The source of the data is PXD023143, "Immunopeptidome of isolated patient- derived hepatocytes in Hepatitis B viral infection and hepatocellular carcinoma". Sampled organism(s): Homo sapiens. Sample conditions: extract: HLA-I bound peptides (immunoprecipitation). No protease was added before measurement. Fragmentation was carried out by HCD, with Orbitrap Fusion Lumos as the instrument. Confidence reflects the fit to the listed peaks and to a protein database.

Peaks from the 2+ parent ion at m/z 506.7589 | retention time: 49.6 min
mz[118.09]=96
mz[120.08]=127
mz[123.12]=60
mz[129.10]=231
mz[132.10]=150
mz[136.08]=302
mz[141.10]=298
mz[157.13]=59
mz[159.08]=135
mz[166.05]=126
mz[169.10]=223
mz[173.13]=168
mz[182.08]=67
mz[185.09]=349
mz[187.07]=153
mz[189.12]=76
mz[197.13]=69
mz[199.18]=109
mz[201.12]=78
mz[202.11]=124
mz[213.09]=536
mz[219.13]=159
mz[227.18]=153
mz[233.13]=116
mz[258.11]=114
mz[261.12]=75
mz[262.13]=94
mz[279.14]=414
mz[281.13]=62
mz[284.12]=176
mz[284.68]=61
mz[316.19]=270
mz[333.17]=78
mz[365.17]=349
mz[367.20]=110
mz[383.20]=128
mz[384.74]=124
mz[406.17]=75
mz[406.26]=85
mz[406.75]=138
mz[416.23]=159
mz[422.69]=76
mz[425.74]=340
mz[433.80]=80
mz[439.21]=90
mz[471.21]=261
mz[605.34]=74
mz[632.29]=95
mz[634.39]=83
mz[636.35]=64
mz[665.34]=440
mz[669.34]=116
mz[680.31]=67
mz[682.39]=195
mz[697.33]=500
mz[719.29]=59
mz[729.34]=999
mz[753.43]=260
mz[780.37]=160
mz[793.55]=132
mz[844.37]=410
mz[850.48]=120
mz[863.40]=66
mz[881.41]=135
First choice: KYNGYAPSI, probability 0.80; ADPLWGGPSL, probability 0.10
Another sequence also explains some of the peaks.
Interpreted peaks for the leading candidate:
mz[118.09]=96 ?
mz[120.08]=127 ?
mz[123.12]=60 ?
mz[129.10]=231 ?
mz[132.10]=150 y1
mz[136.08]=302 Y immonium
mz[141.10]=298 ?
mz[157.13]=59 ?
mz[159.08]=135 ?
mz[166.05]=126 ?
mz[169.10]=223 ?
mz[173.13]=168 ?
mz[182.08]=67 ?
mz[185.09]=349 ?
mz[187.07]=153 ?
mz[189.12]=76 ?
mz[197.13]=69 ?
mz[199.18]=109 ?
mz[201.12]=78 y2-18
mz[202.11]=124 ?
mz[213.09]=536 ?
mz[219.13]=159 y2
mz[227.18]=153 ?
mz[233.13]=116 ?
mz[258.11]=114 ?
mz[261.12]=75 ?
mz[262.13]=94 ?
mz[279.14]=414 ?
mz[281.13]=62 ?
mz[284.12]=176 ?
mz[284.68]=61 ?
mz[316.19]=270 y3
mz[333.17]=78 ?
mz[365.17]=349 ?
mz[367.20]=110 ?
mz[383.20]=128 ?
mz[384.74]=124 ?
mz[406.17]=75 ?
mz[406.26]=85 ?
mz[406.75]=138 ?
mz[416.23]=159 ?
mz[422.69]=76 ?
mz[425.74]=340 ?
mz[433.80]=80 ?
mz[439.21]=90 ?
mz[471.21]=261 ?
mz[605.34]=74 ?
mz[632.29]=95 ?
mz[634.39]=83 ?
mz[636.35]=64 ?
mz[665.34]=440 ?
mz[669.34]=116 a6
mz[680.31]=67 b6-17
mz[682.39]=195 ?
mz[697.33]=500 b6
mz[719.29]=59 ?
mz[729.34]=999 ?
mz[753.43]=260 ?
mz[780.37]=160 ?
mz[793.55]=132 ?
mz[844.37]=410 ?
mz[850.48]=120 ?
mz[863.40]=66 b8-18
mz[881.41]=135 b8